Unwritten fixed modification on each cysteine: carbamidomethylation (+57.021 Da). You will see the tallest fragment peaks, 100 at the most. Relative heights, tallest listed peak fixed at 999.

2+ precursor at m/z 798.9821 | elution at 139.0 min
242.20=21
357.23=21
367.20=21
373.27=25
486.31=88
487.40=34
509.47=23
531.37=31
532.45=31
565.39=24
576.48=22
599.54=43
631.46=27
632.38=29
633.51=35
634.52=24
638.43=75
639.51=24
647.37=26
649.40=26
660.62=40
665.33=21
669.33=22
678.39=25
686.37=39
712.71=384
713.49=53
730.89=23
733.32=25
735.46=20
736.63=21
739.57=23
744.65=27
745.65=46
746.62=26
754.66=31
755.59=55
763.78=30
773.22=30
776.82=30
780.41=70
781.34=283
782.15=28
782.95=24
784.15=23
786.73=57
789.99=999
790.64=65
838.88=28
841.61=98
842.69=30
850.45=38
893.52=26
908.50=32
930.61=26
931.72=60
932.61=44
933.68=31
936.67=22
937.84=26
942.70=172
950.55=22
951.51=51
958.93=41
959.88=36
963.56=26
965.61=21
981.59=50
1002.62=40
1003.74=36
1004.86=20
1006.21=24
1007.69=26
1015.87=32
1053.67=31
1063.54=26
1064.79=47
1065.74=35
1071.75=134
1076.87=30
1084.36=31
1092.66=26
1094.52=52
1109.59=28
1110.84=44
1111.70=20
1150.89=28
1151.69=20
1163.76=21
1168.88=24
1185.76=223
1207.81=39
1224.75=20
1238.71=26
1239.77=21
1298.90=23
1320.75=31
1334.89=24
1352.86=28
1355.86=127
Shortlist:
1) QLGLNETELILLLK, 99%
Elemental formula: C73H129N17O22
Theoretical neutral mass: 1595.9498 Da
Backbone bonds with an ion: 10 of 13
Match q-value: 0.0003
Source protein: Replicative helicase loading/DNA remodeling protein DnaD (dnaD, P39787)
Protein positions: 27-40
Protein's organism: Bacillus subtilis
Neutral mass: 1595.950 Da
Order taken from the database: Q1-L2, L12-K14
Labelled peaks: 789.99 = p-H2O++; 712.71 = y6; 1185.76 = y10; 942.70 = y8; 1071.75 = y9; 1355.86 = y12; 841.61 = y7; 486.31 = y4; 638.43 = b6-NH3; 981.59 = b9-NH3; 599.54 = y5; 1207.81 = b11-NH3; 487.40 = y4 isotope; 1320.75 = b12-NH3; 1053.67 = y9-H2O; 842.69 = y7 isotope; 373.27 = y3; 639.51 = b6-NH3 isotope; 1298.90 = y11; 1224.75 = b11; 1111.70 = b10

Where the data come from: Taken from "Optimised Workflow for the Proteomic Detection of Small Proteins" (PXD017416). The material is from Bacillus subtilis subsp. subtilis str. 168. Sample details: strain: 168 trp+; material: cells; extract: trypsin digest; method: LTQ Orbitrap Elite, CID. The digest was prepared with trypsin. Fragmentation technique: CID. The fragment scans are low resolution (about ±0.5 m/z).